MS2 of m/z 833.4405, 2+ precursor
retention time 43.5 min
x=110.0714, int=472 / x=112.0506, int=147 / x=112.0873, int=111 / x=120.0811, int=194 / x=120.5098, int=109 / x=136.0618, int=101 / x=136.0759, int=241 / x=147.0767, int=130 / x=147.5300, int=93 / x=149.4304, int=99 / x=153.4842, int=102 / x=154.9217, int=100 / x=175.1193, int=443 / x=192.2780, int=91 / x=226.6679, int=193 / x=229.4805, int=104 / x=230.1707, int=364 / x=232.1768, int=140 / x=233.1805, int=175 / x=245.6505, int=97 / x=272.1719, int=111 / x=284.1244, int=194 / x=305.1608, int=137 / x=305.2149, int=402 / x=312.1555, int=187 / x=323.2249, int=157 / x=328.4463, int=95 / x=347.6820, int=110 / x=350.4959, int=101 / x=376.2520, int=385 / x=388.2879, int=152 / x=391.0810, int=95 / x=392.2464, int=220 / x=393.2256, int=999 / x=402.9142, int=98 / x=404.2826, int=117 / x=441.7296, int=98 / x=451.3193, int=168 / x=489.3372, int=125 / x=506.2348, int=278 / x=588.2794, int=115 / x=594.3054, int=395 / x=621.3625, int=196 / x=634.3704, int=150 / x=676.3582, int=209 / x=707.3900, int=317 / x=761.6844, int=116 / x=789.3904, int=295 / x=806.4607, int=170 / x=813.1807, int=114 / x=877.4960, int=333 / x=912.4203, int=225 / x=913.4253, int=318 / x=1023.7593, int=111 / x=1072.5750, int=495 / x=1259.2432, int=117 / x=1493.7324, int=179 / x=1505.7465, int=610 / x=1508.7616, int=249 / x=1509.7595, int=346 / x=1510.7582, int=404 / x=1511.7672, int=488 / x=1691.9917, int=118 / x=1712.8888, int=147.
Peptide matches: {"[TMTpro]-SSDLVAPSPDAFR": "99%"}
Modified residues: a TMTpro tag on the N-terminus
Precursor mass error: -1.8 ppm
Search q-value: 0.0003
From protein: TP53-binding protein 1 (TP53BP1, Q12888)
Position in protein: 359-371
Peptide ends: one end was not made by the enzyme
Stretches of unproven order: S2-D3, P7-D10, A11-F12
Marked peaks: 175.1193 is y1, 393.2256 is y3, 789.3904 is y7, 1072.5750 is y10, 392.2464 is b1, 594.3054 is b3, 707.3900 is b4, 806.4607 is b5, 877.4960 is b6, 305.1608 is y2-NH3, 588.2794 is y5-NH3, 284.1244 is internal-PDA, 112.0873 is imm(R-NH3), 120.0811 is imm(F), 305.2149 is cleaved tag

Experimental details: This sample is of Homo sapiens origin. Experimental condition: strain: LNCaP; material: nuclear lysate. The digesting enzyme was trypsin. Fragmentation: HCD; instrument: Orbitrap Exploris 480.